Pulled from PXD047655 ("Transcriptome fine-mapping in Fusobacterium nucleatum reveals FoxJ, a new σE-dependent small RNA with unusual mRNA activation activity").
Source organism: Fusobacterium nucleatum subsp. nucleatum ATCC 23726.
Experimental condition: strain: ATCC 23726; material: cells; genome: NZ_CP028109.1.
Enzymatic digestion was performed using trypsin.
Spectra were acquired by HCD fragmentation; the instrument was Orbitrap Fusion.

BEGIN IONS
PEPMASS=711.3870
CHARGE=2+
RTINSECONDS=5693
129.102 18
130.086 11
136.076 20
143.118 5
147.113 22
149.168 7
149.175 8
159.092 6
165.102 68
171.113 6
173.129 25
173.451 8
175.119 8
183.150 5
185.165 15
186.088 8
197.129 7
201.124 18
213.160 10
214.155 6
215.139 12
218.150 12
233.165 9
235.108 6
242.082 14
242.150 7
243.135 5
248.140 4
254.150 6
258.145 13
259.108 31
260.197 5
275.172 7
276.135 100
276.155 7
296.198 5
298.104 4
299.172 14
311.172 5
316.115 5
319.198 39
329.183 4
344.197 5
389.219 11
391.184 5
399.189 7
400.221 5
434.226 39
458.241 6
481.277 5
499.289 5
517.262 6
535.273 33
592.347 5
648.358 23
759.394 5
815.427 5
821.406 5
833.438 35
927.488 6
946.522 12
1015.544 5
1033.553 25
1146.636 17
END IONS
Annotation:
147.11 → y1
218.15 → y2
319.20 → y3
434.23 → y4
535.27 → y5
648.36 → y6
833.44 → y8
946.52 → y9
1033.55 → y10
1146.64 → y11
276.14 → b2
389.22 → b3
129.10 → y1-H2O
130.09 → y1-NH3
201.12 → y2-NH3
517.26 → y5-H2O
759.39 → y7-NH3
815.43 → y8-H2O
1015.54 → y10-H2O
259.11 → b2-NH3
458.24 → b4-H2O
248.14 → a2
143.12 → int. LG-CO
171.11 → int. LG
186.09 → int. GQ
197.13 → int. LT-H2O
214.16 → int. QL-CO
215.14 → int. LT
242.15 → int. QL
258.15 → int. SLG
299.17 → int. LGQ
311.17 → int. QLS-H2O
329.18 → int. QLS
400.22 → int. GQLT
Proposed peptides:
1. FQLSLGQLTN[Deamidated]TAK (99%)
Modifications: deamidation on N10
Elemental formula: C63H104N16O21
Calculated mass: 1420.7562 Da
Precursor error: +2.3 ppm
Intensity explained: 66%
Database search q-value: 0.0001
Protein: Large ribosomal subunit protein uL29 (rpmC, Q8RIG3)
Neutral mass: 1420.759 Da
Residues whose order the peaks leave open: F1-Q2, G6-Q7